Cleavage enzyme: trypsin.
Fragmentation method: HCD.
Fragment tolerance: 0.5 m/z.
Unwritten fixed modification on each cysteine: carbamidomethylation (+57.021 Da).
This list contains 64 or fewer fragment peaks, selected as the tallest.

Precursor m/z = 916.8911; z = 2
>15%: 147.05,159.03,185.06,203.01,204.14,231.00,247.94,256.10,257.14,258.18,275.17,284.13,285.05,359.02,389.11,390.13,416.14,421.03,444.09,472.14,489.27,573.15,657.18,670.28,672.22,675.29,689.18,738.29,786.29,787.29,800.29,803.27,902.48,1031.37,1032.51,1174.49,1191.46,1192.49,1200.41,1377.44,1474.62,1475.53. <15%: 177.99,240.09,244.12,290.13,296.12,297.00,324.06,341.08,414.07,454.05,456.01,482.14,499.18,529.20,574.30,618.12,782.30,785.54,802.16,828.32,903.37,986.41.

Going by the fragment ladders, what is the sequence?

The precursor appears at m/z 916.8911 with charge 2+; its neutral mass is 1831.768 Da.

y ladder as read from the C-terminus, with water plus a proton (19.018) as the base:
y1 147.05: +128.03 = K/Q
y2 275.17: +128.12 = K/Q
y3 390.13: +114.96 = D
y4 489.27: +99.14 = V
y5 618.12: +128.85 = E
y6 675.29: +57.17 = G
y7 803.27: +127.98 = K/Q
y8 902.48: +99.21 = V
y9 1031.37: +128.89 = E
y10 1191.46: +160.09 = C(+57.02)
y11 1377.44: +185.98 = W
y12 1474.62: +97.18 = P
From the final y ion to the whole peptide (MH+): 358.15 = a stretch of undetermined residues

In the b series, reading runs from the N-terminus and begins at a proton (1.007):
b2 231.00: +229.99 = a gap that fits D + D, or E + T, or M + V (order open)
b3 359.02: +128.02 = K/Q
b4 456.01: +96.99 = P
b6 802.16: +346.15 = a gap that fits C(+57.02) + W (order open)

These steps get as far as [gap 229.99](K/Q)PWCEV(K/Q)GEVD(K/Q)(K/Q), leaving the gaps open.

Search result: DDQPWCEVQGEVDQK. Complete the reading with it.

DD accounts for the 229.99 gap (calc. 230.054).
Its calculated mass is 1831.768 Da, and the precursor gives 1831.768.

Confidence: 0.99
Annotated peaks: 147.05 = y1; 275.17 = y2; 390.13 = y3; 489.27 = y4; 618.12 = y5; 675.29 = y6; 803.27 = y7; 902.48 = y8; 1031.37 = y9; 1191.46 = y10; 1377.44 = y11; 689.18 = y11^2; 1474.62 = y12; 738.29 = y12^2; 231.00 = b2; 359.02 = b3; 456.01 = b4; 802.16 = b6; 472.14 = y4-NH3; 657.18 = y6-H2O; 786.29 = y7-NH3; 1174.49 = y10-NH3; 341.08 = b3-H2O; 203.01 = a2; 159.03 = immonium W; 903.37 = y8 M+1; 1032.51 = y9 M+1; 1192.49 = y10 M+1; 1475.53 = y12 M+1